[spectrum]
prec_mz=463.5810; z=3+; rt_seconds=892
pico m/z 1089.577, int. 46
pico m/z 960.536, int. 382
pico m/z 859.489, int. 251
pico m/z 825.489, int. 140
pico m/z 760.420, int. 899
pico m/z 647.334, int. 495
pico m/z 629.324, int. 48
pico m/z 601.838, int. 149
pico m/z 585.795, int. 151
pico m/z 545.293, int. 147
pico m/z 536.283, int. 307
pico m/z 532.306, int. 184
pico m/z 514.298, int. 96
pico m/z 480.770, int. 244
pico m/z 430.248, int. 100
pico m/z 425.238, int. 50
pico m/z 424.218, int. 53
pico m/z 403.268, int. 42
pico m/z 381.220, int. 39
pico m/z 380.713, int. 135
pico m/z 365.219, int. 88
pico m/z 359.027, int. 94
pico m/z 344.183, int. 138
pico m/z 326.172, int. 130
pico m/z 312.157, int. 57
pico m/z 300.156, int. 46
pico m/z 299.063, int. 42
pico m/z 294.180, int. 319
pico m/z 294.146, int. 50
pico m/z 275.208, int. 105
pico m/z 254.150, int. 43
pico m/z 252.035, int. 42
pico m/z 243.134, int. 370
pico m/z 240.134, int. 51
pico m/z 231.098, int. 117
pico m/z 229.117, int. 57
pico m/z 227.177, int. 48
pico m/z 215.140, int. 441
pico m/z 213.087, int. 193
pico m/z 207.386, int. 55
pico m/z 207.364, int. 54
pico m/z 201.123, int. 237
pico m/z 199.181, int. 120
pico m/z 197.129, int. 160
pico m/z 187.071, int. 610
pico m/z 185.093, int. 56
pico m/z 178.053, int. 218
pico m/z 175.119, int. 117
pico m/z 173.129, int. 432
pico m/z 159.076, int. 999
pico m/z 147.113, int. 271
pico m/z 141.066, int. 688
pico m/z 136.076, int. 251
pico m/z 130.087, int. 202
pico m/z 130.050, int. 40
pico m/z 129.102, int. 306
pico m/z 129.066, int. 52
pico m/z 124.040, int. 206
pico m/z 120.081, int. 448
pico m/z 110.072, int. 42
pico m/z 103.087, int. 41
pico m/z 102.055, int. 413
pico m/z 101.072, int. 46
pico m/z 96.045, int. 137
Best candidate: GELETVLDEQKK
Confidence: high, 99%
Chemical formula: C59H101N15O23
Calculated monoisotopic mass: 1387.7195 Da
Mass error: +1.2 ppm
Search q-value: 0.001
Order taken from the database: G1-E2
Peak annotations: immonium Q = 101.072, immonium E = 102.055, y1-18 = 129.102, y1-17 = 130.087, y1 = 147.113, a2 = 159.076, internal TV-28 = 173.129, b2 = 187.071, internal TV = 201.123, internal ET-18 = 213.087, internal EL-28 = 215.140, internal LD = 229.117, internal ET = 231.098, internal EL = 243.134, y2 = 275.208, b3 = 300.156, internal LET-18 = 326.172, internal LET = 344.183, y6^2 = 380.713, y3 = 403.268, y7^2 = 430.248, y8^2 = 480.770, y4-18 = 514.298, y4 = 532.306, y9-18^2 = 536.283, y9^2 = 545.293, y10^2 = 601.838, y5 = 647.334, y6 = 760.420, y7 = 859.489, y8 = 960.536, y9 = 1089.577

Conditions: Protein digestion was performed with trypsin. The peptide ions were fragmented by HCD; the mass spectrometer was Q Exactive HF.